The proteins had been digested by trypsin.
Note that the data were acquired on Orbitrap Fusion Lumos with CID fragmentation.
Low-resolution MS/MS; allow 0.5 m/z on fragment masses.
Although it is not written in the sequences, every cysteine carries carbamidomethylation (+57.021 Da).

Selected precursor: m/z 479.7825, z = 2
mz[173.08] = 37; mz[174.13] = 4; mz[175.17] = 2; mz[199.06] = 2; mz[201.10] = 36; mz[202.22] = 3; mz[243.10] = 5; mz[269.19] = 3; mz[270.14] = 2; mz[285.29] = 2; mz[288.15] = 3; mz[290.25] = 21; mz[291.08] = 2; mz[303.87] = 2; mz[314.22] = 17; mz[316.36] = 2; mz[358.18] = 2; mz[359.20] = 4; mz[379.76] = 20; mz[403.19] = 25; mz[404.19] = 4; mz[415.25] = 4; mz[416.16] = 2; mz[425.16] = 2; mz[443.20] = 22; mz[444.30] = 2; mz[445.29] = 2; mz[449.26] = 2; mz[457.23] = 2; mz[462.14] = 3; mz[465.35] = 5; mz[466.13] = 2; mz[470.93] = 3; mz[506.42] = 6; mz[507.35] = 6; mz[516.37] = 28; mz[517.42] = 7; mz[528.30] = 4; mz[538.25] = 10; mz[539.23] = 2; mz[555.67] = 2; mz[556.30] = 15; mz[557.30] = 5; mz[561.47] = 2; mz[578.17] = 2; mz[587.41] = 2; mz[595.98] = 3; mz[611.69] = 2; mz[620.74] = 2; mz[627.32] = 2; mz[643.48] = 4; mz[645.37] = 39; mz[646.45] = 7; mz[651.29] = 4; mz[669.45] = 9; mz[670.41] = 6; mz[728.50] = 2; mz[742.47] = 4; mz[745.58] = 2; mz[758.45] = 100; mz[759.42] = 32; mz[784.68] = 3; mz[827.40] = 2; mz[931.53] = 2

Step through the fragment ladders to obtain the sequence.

With m/z 479.7825 and charge 2+, the precursor has a neutral mass of 957.550 Da.

y ladder, starting at 19.018 for water plus a proton, read from the C-terminus:
y1 175.17: +156.15 = R
y2 290.25: +115.08 = D
y3 403.19: +112.94 = L/I
y4 516.37: +113.18 = L/I
y5 645.37: +129.00 = E
y6 758.45: +113.08 = L/I
Subtracting the last y ion from MH+: 200.11 = possibly A + E, or L/I + S, or T + V

Starting from a proton (1.007), the b series reads from the N-terminus:
b2 201.10: +200.09 = possibly A + E, or L/I + S, or T + V
b3 314.22: +113.12 = L/I
b4 443.20: +128.98 = E
b5 556.30: +113.10 = L/I
b6 669.45: +113.15 = L/I
Last b ion to whole peptide (MH+, less water): 271.10 = possibly D + R

The steps fix [200.09]LELLDR, where a mass stands for residues that they leave open. Mass does not tell L from I, so L stands for either.

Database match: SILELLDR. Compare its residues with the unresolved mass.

200.09 = SI (calculated 200.116)
The peptide's calculated mass is 957.549 Da.

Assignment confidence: very high
Peaks accounted for: 175.17 -> y1 | 290.25 -> y2 | 403.19 -> y3 | 516.37 -> y4 | 645.37 -> y5 | 758.45 -> y6 | 379.76 -> y6++ | 201.10 -> b2 | 314.22 -> b3 | 443.20 -> b4 | 556.30 -> b5 | 669.45 -> b6 | 627.32 -> y5-H2O | 425.16 -> b4-H2O | 538.25 -> b5-H2O | 173.08 -> a2 | 415.25 -> a4 | 528.30 -> a5 | 470.93 -> precursor-H2O++ | 404.19 -> y3 iso1 | 444.30 -> b4 iso1 | 517.42 -> y4 iso1 | 539.23 -> b5-H2O iso1 | 557.30 -> b5 iso1 | 646.45 -> y5 iso1 | 759.42 -> y6 iso1